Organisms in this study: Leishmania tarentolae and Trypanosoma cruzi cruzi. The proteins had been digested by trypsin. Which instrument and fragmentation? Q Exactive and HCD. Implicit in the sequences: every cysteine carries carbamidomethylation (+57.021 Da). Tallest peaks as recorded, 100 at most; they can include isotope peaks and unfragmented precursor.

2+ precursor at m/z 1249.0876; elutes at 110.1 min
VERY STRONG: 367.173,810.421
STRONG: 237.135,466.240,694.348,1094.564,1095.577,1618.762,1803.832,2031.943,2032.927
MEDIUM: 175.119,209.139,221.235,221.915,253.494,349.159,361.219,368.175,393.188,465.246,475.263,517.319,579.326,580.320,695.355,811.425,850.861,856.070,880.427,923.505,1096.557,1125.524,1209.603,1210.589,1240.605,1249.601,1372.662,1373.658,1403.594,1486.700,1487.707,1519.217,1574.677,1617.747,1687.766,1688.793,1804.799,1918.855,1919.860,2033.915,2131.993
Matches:
- TQHVLDWMNYDGNLPTHNSVR (very strong, 99%)
Cleavages seen: 14 of 20; Species: Leishmania tarentolae; Observed mass: 2496.161 Da
Explained peaks: 175.119: y1 +R, 361.219: y3 +SV, 475.263: y4 +N, 810.421: y7 +PTH, 923.505: y8 +L, 1094.564: y10 +GN, 1209.603: y11 +D, 1372.662: y12 +Y, 1486.700: y13 +N, 1617.747: y14 +M, 1803.832: y15 +W, 1918.855: y16 +D, 2031.943: y17 +L, 367.173: b3 +TQH, 466.240: b4 +V, 579.326: b5 +L, 694.348: b6 +D, 880.427: b7 +W, 1125.524: b9 +MN, 1403.594: b11 +YD, 1574.677: b13 +GN, 1687.766: b14 +L, 349.159: b3-H2O, 209.139: int(HV-CO), 237.135: int(HV), 465.246: int(HVLD), 368.175: b3 iso1, 695.355: b6 iso1, 811.425: y7 iso1, 1095.577: y10 iso1, 1373.658: y12 iso1, 1487.707: y13 iso1, 1618.762: y14 iso1, 1919.860: y16 iso1